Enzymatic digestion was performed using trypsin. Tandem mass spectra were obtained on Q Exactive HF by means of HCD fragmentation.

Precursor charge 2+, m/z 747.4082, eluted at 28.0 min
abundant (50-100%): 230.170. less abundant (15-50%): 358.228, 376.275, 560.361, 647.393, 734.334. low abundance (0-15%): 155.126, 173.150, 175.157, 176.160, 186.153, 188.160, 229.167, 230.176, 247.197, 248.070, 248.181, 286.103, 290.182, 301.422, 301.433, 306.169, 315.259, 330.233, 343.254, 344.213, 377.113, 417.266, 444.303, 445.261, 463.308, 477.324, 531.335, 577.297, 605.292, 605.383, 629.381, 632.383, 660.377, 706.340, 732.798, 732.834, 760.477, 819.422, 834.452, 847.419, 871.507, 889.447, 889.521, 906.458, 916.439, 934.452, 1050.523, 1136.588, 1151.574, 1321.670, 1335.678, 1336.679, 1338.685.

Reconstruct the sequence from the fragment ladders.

Precursor: m/z 747.4082; charge: 2+; neutral mass: 1492.802 Da.

From a start of water plus a proton (19.018), the y ions read from the C-terminal end:
y1 376.275: +357.257 = K(+229.16)
y2 463.308: +87.033 = S
y3 560.361: +97.053 = P
y4 647.393: +87.032 = S
y5 760.477: +113.084 = L/I
y6 889.521: +129.044 = E
y8 1136.588: +247.067 = possibly C(+57.02) + S
From: last y ion; to: whole peptide (MH+); difference: 357.22 = Q with the terminal +229.16

For the b series, read from the N-terminus and start from a proton (1.007):
b1 358.228: +357.221 = Q with the terminal +229.16
b2 445.261: +87.033 = S
b3 605.292: +160.031 = C(+57.02)
b4 734.334: +129.042 = E
b5 847.419: +113.085 = L/I
b6 934.452: +87.033 = S
From the final b ion to the full peptide (MH+, water subtracted): 541.35 = an unresolved gap

The matched peptide reads [+229.1629]-QSC[+57.0215]ELSPSK[+229.1629] and has a calculated mass of 1492.796 Da. Telling L from I takes more than these masses.

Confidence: 99%
Explained peaks: 230.170 tag ion, 248.070 int SC[+57.0215], 330.233 a_1+, 358.228 b_1+, 376.275 y_1+, 377.113 int SC[+57.0215]E, 417.266 a_2+, 445.261 b_2+, 463.308 y_2+, 560.361 y_3+, 577.297 a_3+, 605.292 b_3+, 629.381 y_4-H2O+, 647.393 y_4+, 706.340 a_4+, 734.334 b_4+, 760.477 y_5+, 819.422 a_5+, 847.419 b_5+, 871.507 y_6-H2O+, 889.521 y_6+, 906.458 a_6+, 916.439 b_6-H2O+, 934.452 b_6+, 1136.588 y_8+
Likely interfering peptide: [+229.1629]-ITSEGGDGATK[+229.1629] (2+), giving 444.303 b_2+, 477.324 y_2+, 531.335 b_3+, 605.383 y_4+, 660.377 b_4+, 834.452 y_7+, 889.447 b_7+, 1050.523 y_9+, 1151.574 y_10+